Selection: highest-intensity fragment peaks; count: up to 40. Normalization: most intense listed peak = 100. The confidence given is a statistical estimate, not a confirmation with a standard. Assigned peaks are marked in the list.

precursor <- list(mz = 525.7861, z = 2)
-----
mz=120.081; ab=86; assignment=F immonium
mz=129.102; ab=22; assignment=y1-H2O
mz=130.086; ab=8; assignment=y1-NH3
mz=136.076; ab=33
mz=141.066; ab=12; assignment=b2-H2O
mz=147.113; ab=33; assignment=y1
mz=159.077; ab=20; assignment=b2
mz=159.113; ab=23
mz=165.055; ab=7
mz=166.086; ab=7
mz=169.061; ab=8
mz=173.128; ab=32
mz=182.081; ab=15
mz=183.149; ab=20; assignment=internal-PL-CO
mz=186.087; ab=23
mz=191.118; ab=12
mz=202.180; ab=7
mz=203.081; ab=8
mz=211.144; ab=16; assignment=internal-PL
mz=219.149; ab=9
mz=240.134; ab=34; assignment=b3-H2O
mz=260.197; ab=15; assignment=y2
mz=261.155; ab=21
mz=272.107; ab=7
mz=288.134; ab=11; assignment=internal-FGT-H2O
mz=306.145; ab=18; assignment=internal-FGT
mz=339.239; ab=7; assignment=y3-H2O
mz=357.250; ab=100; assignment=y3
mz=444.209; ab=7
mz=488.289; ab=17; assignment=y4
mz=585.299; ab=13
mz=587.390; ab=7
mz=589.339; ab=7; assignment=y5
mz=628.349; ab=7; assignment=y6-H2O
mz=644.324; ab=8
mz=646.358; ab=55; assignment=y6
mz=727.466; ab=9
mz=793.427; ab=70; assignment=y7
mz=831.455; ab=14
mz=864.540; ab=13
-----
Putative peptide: ASVFGTMPLK, 0.99
Elemental formula: C48H79N11O13S; Mass error: -0.3 ppm; Explained intensity: 67%; Backbone bonds with an ion: 8 of 9; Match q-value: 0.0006; Protein: Exostosin-2 (EXT2, Q93063); Observed mass: 1049.558 Da

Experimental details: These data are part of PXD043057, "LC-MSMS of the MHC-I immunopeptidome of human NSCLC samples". Sample: Homo sapiens. Conditions of this sample: material: lung tumor tissue; clinical group: non-small cell lung carcinoma; extract: MHC class I immunoprecipitation (W6/32), eluted peptides. Proteolytic digestion was not part of the sample preparation. Measurements were performed with orbitrap as the instrument.